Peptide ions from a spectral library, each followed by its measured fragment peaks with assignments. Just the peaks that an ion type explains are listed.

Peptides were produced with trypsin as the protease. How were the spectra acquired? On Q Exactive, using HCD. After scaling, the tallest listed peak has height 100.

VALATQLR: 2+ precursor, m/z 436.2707
(72.0816, 75) <imm(V)>
(84.0450, 10) <imm(Q-NH3)>
(86.0971, 100) <imm(L/I)>
(101.0713, 34) <imm(Q)>
(143.1178, 33) <a2>
(157.1335, 11) <internal-AL-CO>
(171.1126, 33) <b2>
(175.1188, 25) <y1>
(185.1281, 9) <internal-AL>
(288.2037, 7) <y2>
(416.2599, 7) <y3>
(517.3092, 18) <y4>
(588.3459, 31) <y5>
(701.4301, 25) <y6>
(772.4648, 11) <y7>
Conf.: 99%

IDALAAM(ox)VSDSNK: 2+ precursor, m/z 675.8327
(129.1024, 16) <y1-H2O>
(130.0863, 7) <y1-NH3>
(147.1130, 8) <y1>
(157.1334, 11) <internal-AL-CO>
(185.1283, 16) <internal-AL>
(201.1227, 16) <a2>
(229.1181, 56) <b2>
(256.1647, 6) <internal-ALA>
(300.1552, 100) <b3>
(348.1866, 10) <y3>
(371.1917, 26) <internal-DALA>
(385.2414, 10) <a4>
(413.2388, 7) <b4>
(463.2133, 8) <y4>
(550.2476, 21) <y5>
(649.3132, 19) <y6>
(796.3492, 20) <y7>
(803.3881, 17) <y8-CH4SO>
(867.3870, 47) <y8>
(874.4233, 24) <y9-CH4SO>
(938.4229, 60) <y9>
(1051.5068, 9) <y10>
(1122.5488, 10) <y11>
(1237.5737, 10) <y12>
Conf.: 99%

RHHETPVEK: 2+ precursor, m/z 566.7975
(84.0815, 54) <imm(K-NH3)>
(110.0715, 27) <imm(H)>
(112.0875, 25) <imm(R-NH3)>
(129.1025, 100) <y1-H2O>
(130.0864, 48) <y1-NH3>
(147.1128, 96) <y1>
(258.1443, 60) <y2-H2O>
(276.1548, 55) <y2>
(331.1632, 25) <b5(2+)>
(429.2196, 34) <b7(2+)>
(472.2757, 51) <y4>
(493.7429, 48) <b8(2+)>
(558.2869, 40) <precursor-NH3(2+)>
(560.2706, 35) <b4>
(661.3167, 61) <b5>
(829.4476, 29) <a7>
(857.4366, 45) <b7>
(986.4794, 35) <b8>
Conf.: 95%